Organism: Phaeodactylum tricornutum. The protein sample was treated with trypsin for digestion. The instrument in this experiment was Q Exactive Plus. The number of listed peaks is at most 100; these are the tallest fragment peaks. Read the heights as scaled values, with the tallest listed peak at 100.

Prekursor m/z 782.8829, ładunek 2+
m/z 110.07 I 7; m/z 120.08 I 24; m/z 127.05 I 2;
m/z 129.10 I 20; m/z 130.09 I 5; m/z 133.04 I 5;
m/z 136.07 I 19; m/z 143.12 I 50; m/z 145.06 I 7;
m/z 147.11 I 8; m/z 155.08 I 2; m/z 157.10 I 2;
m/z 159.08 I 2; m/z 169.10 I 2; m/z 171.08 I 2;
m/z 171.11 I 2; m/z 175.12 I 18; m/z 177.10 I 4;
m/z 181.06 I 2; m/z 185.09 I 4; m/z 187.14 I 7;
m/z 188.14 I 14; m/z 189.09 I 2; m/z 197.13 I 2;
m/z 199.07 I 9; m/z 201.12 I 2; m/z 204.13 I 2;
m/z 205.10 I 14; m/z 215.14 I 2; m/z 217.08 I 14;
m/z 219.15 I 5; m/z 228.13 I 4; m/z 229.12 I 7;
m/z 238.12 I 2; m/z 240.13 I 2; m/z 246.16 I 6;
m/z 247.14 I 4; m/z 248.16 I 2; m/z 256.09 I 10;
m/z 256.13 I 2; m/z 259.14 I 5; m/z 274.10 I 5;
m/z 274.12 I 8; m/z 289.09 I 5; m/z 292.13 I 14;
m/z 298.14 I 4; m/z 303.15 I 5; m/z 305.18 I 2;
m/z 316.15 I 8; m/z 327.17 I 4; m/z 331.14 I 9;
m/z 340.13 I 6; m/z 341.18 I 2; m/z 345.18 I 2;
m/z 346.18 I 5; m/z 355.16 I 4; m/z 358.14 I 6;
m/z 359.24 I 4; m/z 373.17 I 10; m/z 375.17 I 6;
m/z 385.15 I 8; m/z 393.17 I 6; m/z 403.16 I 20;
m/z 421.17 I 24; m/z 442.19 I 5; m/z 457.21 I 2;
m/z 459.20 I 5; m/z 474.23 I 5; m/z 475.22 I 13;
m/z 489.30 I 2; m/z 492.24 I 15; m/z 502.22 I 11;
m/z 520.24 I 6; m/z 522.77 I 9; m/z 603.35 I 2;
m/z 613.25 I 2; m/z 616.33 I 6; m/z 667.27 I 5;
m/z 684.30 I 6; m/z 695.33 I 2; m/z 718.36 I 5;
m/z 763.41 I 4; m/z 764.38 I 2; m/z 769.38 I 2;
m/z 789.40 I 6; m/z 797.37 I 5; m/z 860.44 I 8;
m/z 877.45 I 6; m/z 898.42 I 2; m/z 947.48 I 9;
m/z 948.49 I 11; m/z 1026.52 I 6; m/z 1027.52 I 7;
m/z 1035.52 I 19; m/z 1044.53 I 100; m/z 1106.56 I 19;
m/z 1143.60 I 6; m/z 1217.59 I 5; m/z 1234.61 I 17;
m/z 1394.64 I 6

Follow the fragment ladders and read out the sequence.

The neutral mass is 1563.751 Da for the 2+ precursor at m/z 782.8829.

Reading the y ions from the C-terminus, with water plus a proton (19.018) as the start:
y1 175.12: +156.10 = R
y2 246.16: +71.04 = A
y3 359.24: +113.08 = L/I
y5 616.33: +257.09 = a gap that could be C(+57.02) + P, or E + Q
y6 763.41: +147.08 = F
y7 877.45: +114.04 = N
y8 948.49: +71.04 = A
y9 1035.52: +87.03 = S
y10 1106.56: +71.04 = A
y11 1234.61: +128.05 = Q
y12 1394.64: +160.03 = C(+57.02)
End of the y ladder to MH+: 170.12 = L/I with the terminal +57.02

With a proton (1.007) as the starting point, the b ladder from the N-terminus reads:
b1 171.11: +170.10 = L/I with the terminal +57.02
b2 331.14: +160.03 = C(+57.02)
b3 459.20: +128.06 = Q

The steps fix (+57.02)-LC(+57.02)QASANF<gap 257.09>LAR, where a mass stands for residues that they leave open. Each L may be isoleucine.

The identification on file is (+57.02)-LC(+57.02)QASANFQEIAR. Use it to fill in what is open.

257.09 Da is QE, whose residues add up to 257.101.
Total: 1563.746 Da calculated, 1563.751 Da from the precursor.

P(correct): 85%
Peak annotations: {"175.12": "y(1)", "246.16": "y(2)", "359.24": "y(3)", "616.33": "y(5)", "763.41": "y(6)", "877.45": "y(7)", "948.49": "y(8)", "1035.52": "y(9)", "1106.56": "y(10)", "1234.61": "y(11)", "1394.64": "y(12)", "171.11": "b(1)", "331.14": "b(2)", "459.20": "b(3)", "1217.59": "y(11)-NH3", "143.12": "a(1)", "303.15": "a(2)", "120.08": "imm. F", "133.04": "imm. C(cam)"}